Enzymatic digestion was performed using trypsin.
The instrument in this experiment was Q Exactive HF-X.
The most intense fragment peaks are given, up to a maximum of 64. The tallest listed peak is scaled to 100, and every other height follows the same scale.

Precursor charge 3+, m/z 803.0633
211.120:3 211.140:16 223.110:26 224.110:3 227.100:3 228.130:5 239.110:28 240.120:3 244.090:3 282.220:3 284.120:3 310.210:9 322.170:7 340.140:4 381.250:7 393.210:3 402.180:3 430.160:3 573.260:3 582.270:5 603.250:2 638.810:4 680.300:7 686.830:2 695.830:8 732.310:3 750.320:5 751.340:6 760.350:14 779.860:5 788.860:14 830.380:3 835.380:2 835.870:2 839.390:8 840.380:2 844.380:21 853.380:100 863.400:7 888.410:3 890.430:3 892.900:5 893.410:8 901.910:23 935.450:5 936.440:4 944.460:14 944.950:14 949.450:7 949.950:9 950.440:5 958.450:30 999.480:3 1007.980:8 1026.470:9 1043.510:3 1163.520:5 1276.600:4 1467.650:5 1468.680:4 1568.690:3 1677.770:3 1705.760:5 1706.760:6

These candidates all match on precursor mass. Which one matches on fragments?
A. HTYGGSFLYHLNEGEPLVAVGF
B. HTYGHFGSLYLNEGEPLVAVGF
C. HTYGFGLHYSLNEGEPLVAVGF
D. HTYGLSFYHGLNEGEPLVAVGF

Best fit: A

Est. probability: 0.99
Peak annotations:
a2 211.12
y2 223.11
int EP 227.10
b2 239.11
int NE 244.09
int PLV 310.21
y3 322.17
int PLVA 381.25
y4 393.21
b3 402.18
b10-H2O^2 573.26
b10^2 582.27
b6 603.25
b11^2 638.81
b12-H2O^2 686.83
b12^2 695.83
b7-H2O 732.31
b7 750.32
b13-H2O^2 751.34
b13^2 760.35
b14-H2O^2 779.86
b14^2 788.86
b15-H2O^2 844.38
b15^2 853.38
b8 863.40
b16-H2O^2 892.90
b16-NH3^2 893.41
b16^2 901.91
b17-H2O^2 949.45
b17-NH3^2 949.95
b17^2 958.45
b18-NH3^2 999.48
b18^2 1007.98
b9 1026.47
b19^2 1043.51
b10 1163.52
b11 1276.60
a15 1677.77
b15 1705.76
b15 iso1 1706.76